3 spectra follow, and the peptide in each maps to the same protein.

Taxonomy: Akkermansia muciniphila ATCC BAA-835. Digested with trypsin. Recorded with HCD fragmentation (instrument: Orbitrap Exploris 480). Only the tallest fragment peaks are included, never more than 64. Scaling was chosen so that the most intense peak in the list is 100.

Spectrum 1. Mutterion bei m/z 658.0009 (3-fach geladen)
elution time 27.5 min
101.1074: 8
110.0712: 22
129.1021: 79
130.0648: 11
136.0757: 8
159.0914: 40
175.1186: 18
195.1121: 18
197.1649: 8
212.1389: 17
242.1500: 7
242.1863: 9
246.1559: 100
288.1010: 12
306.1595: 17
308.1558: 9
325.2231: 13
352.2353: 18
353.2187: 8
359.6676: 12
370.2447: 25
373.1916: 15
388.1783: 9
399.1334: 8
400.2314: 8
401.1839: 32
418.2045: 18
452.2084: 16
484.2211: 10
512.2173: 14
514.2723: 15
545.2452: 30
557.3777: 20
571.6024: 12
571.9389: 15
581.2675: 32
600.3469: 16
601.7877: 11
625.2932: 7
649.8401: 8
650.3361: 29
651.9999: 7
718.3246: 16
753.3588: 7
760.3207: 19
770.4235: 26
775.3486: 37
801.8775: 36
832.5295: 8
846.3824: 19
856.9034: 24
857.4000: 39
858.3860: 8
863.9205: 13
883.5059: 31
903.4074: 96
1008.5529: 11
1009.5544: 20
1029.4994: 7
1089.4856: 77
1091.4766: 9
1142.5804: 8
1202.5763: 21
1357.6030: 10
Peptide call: KIQPSCIIWGAGHYGDAR
Confidence: 99%
Other possibilities: none found
Explained peaks: 101.1074 -> a1, 110.0712 -> Imm-H, 136.0757 -> Imm-Y, 159.0914 -> Imm-W, 175.1186 -> y1, 242.1500 -> int IQ, 242.1863 -> b2, 246.1559 -> y2, 288.1010 -> int PSC, 352.2353 -> b3-18, 353.2187 -> b3-17, 359.6676 -> y6^2, 370.2447 -> b3, 388.1783 -> y7^2, 401.1839 -> int PSCI, 418.2045 -> y4, 452.2084 -> y9^2, 514.2723 -> int PSCII, 545.2452 -> y10^2, 581.2675 -> y5, 601.7877 -> y11^2, 651.9999 -> precursor-18^3, 718.3246 -> y6, 770.4235 -> b7, 775.3486 -> y7, 801.8775 -> y15^2, 846.3824 -> y8, 856.9034 -> y16-18^2, 857.4000 -> y16-17^2, 863.9205 -> b16^2, 883.5059 -> b8, 903.4074 -> y9, 1089.4856 -> y10, 1202.5763 -> y11

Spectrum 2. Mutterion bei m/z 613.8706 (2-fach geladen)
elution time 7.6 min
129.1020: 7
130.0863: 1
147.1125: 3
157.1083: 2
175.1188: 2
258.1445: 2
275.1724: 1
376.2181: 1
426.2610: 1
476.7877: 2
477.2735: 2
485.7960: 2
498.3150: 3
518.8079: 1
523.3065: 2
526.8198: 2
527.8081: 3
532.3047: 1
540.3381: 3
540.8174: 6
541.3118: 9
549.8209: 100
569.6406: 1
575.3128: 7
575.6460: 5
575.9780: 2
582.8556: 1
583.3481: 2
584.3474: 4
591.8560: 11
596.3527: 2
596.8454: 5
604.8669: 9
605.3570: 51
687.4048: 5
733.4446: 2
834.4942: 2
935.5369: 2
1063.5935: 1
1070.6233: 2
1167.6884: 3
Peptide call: RLNRPITTQK
Confidence: 99%
Other possibilities: none found
Explained peaks: 129.1020 -> y1-18, 130.0863 -> y1-17, 147.1125 -> y1, 258.1445 -> y2-17, 275.1724 -> y2, 376.2181 -> y3, 426.2610 -> b7^2, 476.7877 -> b8^2, 477.2735 -> y4, 523.3065 -> b4-17, 526.8198 -> y9-18^2, 532.3047 -> b9-17^2, 540.3381 -> b4, 540.8174 -> b9^2, 604.8669 -> precursor-18^2, 605.3570 -> precursor-17^2, 687.4048 -> y6, 733.4446 -> b6-17, 834.4942 -> b7-17, 935.5369 -> b8-17, 1063.5935 -> b9-17, 1070.6233 -> y9

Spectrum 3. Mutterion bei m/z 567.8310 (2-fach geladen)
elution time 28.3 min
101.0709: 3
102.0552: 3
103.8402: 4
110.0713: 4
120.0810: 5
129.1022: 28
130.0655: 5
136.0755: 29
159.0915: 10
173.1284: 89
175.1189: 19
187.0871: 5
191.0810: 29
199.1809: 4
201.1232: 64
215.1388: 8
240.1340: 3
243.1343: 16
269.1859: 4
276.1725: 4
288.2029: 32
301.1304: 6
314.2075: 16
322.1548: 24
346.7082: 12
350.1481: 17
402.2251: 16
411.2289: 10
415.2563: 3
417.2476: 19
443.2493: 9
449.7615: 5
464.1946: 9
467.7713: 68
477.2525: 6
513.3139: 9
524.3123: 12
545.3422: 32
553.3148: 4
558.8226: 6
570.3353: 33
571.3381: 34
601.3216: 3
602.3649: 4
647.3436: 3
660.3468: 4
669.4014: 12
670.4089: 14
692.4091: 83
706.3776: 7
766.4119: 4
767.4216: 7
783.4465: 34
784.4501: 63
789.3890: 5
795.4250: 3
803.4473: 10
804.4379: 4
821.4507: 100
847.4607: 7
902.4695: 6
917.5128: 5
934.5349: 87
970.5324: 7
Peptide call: SLLEFKELR
Confidence: 99%
Other possibilities: none found
Explained peaks: 102.0552 -> Imm-E, 120.0810 -> Imm-F, 173.1284 -> a2, 175.1189 -> y1, 201.1232 -> b2, 215.1388 -> int LE-28, 243.1343 -> int LE, 276.1725 -> int FK, 288.2029 -> y2, 314.2075 -> b3, 346.7082 -> y5^2, 402.2251 -> y6-18^2, 411.2289 -> y6^2, 415.2563 -> a4, 417.2476 -> y3, 443.2493 -> b4, 467.7713 -> y7^2, 524.3123 -> y8^2, 545.3422 -> y4, 558.8226 -> precursor-18^2, 692.4091 -> y5, 803.4473 -> y6-18, 821.4507 -> y6, 847.4607 -> b7, 917.5128 -> y7-17, 934.5349 -> y7
Likely also present: YWNVGPQLR, 2+, precursor 566.80. Ions: 350.1481 -> b2, 464.1946 -> b3, 513.3139 -> y4, 570.3353 -> y5, 669.4014 -> y6, 783.4465 -> y7

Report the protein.
alpha-L-fucosidase (Amuc_0392, B2UNB9).

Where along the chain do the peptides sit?
KIQPSCIIWGAGHYGDAR (238-255), SLLEFKELR (352-360), RLNRPITTQK (466-475).

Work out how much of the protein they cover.
In residues: 37 of 709, or 5%.